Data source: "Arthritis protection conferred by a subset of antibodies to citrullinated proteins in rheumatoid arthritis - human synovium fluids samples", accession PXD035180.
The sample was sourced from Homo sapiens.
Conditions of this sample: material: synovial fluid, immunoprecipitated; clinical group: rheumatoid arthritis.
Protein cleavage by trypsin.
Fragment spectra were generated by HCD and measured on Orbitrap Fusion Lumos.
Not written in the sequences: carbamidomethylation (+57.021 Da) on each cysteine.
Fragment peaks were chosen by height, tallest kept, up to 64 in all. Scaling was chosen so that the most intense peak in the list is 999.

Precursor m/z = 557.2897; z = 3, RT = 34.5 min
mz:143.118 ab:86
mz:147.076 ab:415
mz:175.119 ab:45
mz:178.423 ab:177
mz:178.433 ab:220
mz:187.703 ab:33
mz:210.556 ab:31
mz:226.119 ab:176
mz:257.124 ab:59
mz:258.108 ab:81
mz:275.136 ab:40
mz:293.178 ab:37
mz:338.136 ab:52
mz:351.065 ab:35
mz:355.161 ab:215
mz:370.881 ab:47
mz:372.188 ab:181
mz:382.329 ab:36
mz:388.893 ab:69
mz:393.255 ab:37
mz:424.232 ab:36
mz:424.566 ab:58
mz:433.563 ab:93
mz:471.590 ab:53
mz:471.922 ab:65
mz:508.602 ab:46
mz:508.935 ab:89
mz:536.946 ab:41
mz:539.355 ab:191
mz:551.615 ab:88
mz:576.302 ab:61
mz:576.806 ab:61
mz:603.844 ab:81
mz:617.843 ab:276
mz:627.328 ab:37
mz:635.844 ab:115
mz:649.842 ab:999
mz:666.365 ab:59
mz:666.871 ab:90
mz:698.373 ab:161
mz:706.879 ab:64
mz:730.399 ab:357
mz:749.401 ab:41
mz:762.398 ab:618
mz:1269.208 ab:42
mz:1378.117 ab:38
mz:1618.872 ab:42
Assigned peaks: 147.076 y1, 226.119 int(PQ), 257.124 y2-H2O, 258.108 y2-NH3, 275.136 y2, 355.161 y3-NH3, 372.188 y3, 551.615 parent-NH3+++, 649.842 b10++, 698.373 b11++, 762.398 b12++
Candidate peptides:
1. KM[+15.9949]SM[+15.9949]KIRPFFPQQ (confidence 90%)
Calculated mass: 1668.8480 Da
Explained intensity: 51%
Backbone bonds with an ion: 3 of 12
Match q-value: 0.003
From protein: Fibrinogen beta chain (FGB, P02675)
Species: Homo sapiens